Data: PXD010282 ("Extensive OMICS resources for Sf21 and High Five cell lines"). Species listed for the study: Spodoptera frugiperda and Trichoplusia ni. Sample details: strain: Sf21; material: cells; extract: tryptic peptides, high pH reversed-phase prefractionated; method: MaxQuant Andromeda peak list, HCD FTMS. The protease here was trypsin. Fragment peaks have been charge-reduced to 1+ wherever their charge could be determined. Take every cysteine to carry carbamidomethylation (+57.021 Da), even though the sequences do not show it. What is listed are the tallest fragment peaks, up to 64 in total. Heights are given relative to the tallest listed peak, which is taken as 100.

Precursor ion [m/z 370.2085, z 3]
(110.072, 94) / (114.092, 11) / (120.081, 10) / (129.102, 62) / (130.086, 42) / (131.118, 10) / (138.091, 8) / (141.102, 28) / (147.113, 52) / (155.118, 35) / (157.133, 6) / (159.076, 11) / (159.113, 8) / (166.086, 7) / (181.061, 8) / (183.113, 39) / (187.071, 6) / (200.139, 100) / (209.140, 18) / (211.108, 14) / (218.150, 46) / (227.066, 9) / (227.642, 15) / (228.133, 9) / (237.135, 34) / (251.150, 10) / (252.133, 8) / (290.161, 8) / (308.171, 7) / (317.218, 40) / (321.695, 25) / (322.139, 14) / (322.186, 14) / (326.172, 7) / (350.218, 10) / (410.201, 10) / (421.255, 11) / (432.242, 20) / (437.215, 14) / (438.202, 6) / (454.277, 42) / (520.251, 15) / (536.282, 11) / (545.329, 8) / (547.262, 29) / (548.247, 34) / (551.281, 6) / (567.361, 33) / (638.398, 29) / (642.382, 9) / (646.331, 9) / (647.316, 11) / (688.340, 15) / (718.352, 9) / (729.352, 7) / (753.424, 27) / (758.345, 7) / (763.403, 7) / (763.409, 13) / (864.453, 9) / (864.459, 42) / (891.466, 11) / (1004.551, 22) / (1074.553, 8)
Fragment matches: [(147.113, "y1 +K"), (218.150, "y2 +A"), (317.218, "y3 +V"), (159.113, "y3++"), (454.277, "y4 +H"), (227.642, "y4++"), (567.361, "y5 +L"), (638.398, "y6 +A"), (753.424, "y7 +D"), (228.133, "b2 +NL"), (891.466, "b8"), (129.102, "y1-H2O"), (130.086, "y1-NH3"), (864.459, "y8-NH3"), (432.242, "y8-H2O++"), (211.108, "b2-NH3"), (200.139, "a2"), (159.076, "int(DA-CO)"), (187.071, "int(DA)"), (209.140, "int(HV-CO)"), (237.135, "int(HV)"), (251.150, "int(LH)"), (308.171, "int(HVA)"), (322.186, "int(ALH)"), (350.218, "int(LHV)"), (421.255, "int(ALHV)"), (437.215, "int(DALH)"), (110.072, "immonium H")]
Sequence: NLQDALHVAK
P(correct): 0.99
Could also be: none
Modified residues: none; Theoretical neutral mass: 1107.6037 Da; Precursor error: +0.0 ppm; Measured neutral mass: 1107.604 Da; Order not shown by the fragments: N1-L2